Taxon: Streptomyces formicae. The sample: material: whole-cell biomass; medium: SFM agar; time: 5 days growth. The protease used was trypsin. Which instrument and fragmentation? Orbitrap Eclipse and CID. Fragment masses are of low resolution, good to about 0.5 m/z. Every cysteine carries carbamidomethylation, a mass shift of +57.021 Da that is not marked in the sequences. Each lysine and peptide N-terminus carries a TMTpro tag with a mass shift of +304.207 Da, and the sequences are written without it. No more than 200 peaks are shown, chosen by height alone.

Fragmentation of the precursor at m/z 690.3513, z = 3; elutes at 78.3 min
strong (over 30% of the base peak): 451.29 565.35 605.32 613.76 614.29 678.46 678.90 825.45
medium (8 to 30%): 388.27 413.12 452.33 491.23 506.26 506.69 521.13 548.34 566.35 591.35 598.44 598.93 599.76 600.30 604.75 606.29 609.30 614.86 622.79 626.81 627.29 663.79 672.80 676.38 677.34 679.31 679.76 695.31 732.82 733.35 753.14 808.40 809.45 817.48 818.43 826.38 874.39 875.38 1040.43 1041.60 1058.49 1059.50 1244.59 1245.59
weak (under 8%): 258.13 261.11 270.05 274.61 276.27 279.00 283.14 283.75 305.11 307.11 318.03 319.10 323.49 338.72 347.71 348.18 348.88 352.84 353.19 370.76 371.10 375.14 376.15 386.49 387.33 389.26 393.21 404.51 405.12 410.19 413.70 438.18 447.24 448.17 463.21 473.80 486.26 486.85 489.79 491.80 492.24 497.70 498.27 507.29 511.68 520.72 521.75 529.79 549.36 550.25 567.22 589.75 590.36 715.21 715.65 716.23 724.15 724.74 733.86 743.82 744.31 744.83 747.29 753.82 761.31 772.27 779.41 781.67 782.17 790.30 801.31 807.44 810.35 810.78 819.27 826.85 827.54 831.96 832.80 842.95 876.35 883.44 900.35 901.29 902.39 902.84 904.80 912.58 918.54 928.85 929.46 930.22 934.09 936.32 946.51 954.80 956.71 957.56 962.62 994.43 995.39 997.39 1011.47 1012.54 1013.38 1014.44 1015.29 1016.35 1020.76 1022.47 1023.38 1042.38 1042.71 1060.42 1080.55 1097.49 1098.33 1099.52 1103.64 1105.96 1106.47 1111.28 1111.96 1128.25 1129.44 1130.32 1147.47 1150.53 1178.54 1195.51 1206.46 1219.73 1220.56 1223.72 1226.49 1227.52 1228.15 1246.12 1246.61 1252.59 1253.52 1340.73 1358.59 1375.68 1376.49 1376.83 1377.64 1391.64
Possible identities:
#1 WNPDGPSWMENK, probability 99%
Mods: only the fixed ones; Calculated mass: 2068.0333 Da; Error: -0.6 ppm; Explained intensity: 48%
Matched peaks: b(8)-18^2+ 614.29, b(2) 605.32, y(2) 565.35, y(1) 451.29, y(4) 825.45, b(10)^2+ 753.14, y(2) M+1 566.35, y(3)-17 677.34, y(7)^2+ 598.44, y(3)-18 676.38, b(4) 817.48, b(2) M+1 606.29, b(5) 874.39, y(4) M+1 826.38, b(7) 1058.49, b(1) 491.23, y(10)^2+ 733.35, y(4)-17 808.40, y(5)^2+ 506.26, y(8)^2+ 627.29, b(4) M+1 818.43, b(8)^2+ 622.79, b(8) 1244.59, y(1) M+1 452.33, y(2)-17 548.34, y(4)-17 M+1 809.45, y(4)-18 807.44, b(7)^2+ 529.79, y(5) 1011.47, b(6)^2+ 486.26, y(2)-17 M+1 549.36, b(9) M+1 1376.49, b(9) 1375.68